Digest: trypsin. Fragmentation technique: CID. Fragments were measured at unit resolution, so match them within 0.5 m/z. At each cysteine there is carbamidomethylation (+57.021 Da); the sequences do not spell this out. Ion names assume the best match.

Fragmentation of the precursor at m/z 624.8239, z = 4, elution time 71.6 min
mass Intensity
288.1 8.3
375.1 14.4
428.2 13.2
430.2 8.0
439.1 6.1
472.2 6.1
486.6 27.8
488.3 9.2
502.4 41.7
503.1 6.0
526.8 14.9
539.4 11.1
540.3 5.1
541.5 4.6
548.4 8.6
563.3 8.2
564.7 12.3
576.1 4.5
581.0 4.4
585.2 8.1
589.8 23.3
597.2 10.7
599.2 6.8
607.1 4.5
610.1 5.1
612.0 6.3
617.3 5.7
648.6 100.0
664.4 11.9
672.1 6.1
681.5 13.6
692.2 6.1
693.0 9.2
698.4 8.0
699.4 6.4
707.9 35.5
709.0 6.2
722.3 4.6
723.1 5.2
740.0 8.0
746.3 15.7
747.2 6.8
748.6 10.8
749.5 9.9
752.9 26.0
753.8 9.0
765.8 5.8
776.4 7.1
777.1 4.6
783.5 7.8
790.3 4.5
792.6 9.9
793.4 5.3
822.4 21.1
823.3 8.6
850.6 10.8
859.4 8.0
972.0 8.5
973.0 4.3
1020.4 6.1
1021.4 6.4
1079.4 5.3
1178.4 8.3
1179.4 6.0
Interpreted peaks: 564.7 [y(10)^2]; 664.4 [y(12)^2]; 707.9 [y(13)^2]; 850.6 [y(16)^2]; 597.2 [b(6)]; 585.2 [b(12)^2]; 822.4 [y(7)-NH3]; 612.0 [b(13)-H2O^2]; 823.3 [y(7)-NH3 13C]
Top candidate: IGDVVLSIDGISAQGMTHLEAQNK 90%
Molecular formula: C106H178N30O37S
Calculated mass: 2495.2690 Da
Mass error: -1.0 ppm
Bond coverage: 5 of 23
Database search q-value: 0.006
Observed mass: 2495.266 Da
Order not fixed by the main ion series: I1-L6, S7-I8, D9-I11, A13-Q14, G15-K24